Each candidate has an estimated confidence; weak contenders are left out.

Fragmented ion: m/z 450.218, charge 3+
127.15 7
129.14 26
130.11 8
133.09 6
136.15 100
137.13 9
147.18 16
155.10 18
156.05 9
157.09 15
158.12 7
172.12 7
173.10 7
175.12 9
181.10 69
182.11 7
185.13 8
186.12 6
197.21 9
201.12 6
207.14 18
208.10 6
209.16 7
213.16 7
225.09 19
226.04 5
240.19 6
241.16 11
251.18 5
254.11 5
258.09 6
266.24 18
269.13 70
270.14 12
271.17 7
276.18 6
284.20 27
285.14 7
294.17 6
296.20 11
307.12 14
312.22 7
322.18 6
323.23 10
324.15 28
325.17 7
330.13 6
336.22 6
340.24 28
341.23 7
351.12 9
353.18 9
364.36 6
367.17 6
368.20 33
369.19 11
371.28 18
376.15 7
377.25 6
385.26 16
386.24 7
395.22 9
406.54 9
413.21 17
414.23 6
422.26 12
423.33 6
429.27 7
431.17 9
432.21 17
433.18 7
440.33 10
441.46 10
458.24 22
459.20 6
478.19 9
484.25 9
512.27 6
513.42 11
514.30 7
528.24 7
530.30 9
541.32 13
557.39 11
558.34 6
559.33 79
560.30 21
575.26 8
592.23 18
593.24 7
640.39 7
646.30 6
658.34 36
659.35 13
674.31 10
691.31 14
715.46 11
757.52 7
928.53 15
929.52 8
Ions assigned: y1 at 147.18, y2 at 284.20, y3 at 371.28, y4 at 458.24, y5 at 559.33, y6 at 658.34, y7 at 757.52, y9 at 928.53, y10++ at 513.42, b2 at 324.15, b4 at 478.19, b5 at 592.23, b6 at 691.31, y1-H2O at 129.14, y2-H2O at 266.24, y5-H2O at 541.32, y6-H2O at 640.39, b5-NH3 at 575.26, a2 at 296.20, immonium Y at 136.15, y4 iso1 at 459.20, y5 iso1 at 560.30, y6 iso1 at 659.35, y9 iso1 at 929.52
Match: YC(cam)PGNVVTSSHK (confident, 99%)
Modifications: carbamidomethylation on C2
Elemental formula: C57H89N17O19S
Calculated monoisotopic mass: 1347.6241 Da
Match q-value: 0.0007
From protein: Flagellum targeting protein kharon1 (Tb10.6k15.1500, Q38A80)
Protein positions: 361-372
Protein's organism: Trypanosoma brucei
Observed mass: 1347.632 Da
Stretches of unproven order: Y1-C2

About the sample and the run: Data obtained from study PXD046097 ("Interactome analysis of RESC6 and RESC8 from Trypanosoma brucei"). In terms of species, the sample is from Trypanosoma brucei. Protease for the digest: trypsin. For these measurements the instrument was Orbitrap Fusion Lumos and fragmentation was done by HCD. The fragment scans are low resolution (about ±0.5 m/z).